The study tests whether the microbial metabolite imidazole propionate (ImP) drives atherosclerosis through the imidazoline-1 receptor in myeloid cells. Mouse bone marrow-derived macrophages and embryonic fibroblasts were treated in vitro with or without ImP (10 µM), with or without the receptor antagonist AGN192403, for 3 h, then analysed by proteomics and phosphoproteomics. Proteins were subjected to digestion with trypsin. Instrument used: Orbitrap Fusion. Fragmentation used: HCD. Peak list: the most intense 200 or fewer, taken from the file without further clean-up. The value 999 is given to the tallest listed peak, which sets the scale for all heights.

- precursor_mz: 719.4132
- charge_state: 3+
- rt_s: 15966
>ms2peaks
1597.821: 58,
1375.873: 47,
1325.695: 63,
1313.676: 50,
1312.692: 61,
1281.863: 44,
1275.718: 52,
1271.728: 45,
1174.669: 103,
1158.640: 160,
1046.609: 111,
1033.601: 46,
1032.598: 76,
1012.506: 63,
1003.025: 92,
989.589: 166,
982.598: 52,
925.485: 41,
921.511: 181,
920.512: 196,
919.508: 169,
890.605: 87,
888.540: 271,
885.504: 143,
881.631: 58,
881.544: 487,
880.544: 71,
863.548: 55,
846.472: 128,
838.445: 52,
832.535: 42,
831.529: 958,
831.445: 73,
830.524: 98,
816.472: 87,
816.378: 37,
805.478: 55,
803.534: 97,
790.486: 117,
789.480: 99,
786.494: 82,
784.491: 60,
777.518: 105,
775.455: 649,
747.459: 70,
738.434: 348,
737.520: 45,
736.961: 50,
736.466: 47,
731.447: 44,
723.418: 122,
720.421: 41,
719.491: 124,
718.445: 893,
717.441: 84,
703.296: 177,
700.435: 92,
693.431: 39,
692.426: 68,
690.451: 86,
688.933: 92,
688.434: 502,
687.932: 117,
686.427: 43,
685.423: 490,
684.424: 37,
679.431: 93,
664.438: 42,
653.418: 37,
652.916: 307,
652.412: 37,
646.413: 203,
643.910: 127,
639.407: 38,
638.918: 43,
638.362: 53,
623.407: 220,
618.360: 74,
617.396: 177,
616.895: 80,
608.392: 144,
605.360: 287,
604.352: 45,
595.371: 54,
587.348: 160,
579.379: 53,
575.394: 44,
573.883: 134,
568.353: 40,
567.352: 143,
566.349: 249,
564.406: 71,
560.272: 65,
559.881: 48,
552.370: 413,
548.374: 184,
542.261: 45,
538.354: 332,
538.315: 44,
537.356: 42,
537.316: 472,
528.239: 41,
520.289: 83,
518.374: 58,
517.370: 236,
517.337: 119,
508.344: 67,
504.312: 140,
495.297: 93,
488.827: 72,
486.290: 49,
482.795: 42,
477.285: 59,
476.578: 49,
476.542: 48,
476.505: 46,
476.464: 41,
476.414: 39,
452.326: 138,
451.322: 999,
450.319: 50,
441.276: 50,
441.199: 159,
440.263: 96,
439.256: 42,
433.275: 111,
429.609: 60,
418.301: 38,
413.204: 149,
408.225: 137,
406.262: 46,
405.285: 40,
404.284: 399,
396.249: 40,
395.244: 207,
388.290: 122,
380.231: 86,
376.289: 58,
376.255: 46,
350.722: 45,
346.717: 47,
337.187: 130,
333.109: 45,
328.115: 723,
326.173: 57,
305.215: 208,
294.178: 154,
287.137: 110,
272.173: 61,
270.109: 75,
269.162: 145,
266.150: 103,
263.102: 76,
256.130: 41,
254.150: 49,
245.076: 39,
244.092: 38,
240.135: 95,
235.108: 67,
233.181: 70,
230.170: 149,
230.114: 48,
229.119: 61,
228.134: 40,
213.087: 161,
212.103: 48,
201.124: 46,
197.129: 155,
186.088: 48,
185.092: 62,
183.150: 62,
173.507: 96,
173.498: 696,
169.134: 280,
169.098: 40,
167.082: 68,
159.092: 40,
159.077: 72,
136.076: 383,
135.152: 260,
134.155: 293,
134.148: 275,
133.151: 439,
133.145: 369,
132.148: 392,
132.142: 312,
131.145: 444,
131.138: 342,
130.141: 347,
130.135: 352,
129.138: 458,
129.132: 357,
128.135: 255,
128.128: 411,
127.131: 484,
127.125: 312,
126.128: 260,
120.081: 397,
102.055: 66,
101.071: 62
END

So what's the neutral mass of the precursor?
2155.218 Da, from (m/z − 1.00728) × 3.

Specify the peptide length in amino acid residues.
Residues: 14.

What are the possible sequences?
[TMTpro]-QATLIPDDLFDATK[TMTpro] - 90%

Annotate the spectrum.
451.322 y1, 831.529 b5, 328.115 int. PDD, 127.131 reporter, 129.138 reporter, 131.145 reporter, 133.151 reporter, 552.370 y2, 128.128 reporter, 120.081 immonium F, 132.148 reporter, 133.145 reporter, 129.132 reporter, 130.135 reporter, 738.434 y4, 130.141 reporter, 131.138 reporter, 127.125 reporter, 132.142 reporter, 134.155 reporter, 605.360 b3, 134.148 reporter, 126.128 reporter, 135.152 reporter, 128.135 reporter, 623.407 y3, 305.215 cleaved tag, 703.296 int. PDDLFD, 587.348 b3-H2O, 1158.640 b8, 441.199 int. IPDD, 885.504 y5, 504.312 b2, 452.326 y1 isotope, 433.275 b1, 803.534 a5, 700.435 b4-H2O, 1325.695 y9, 101.071 immonium Q, 326.173 int. IPD, 1271.728 b9, 439.256 int. LIPD, 832.535 b5 isotope, 720.421 y4-H2O

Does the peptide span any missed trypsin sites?
No, none.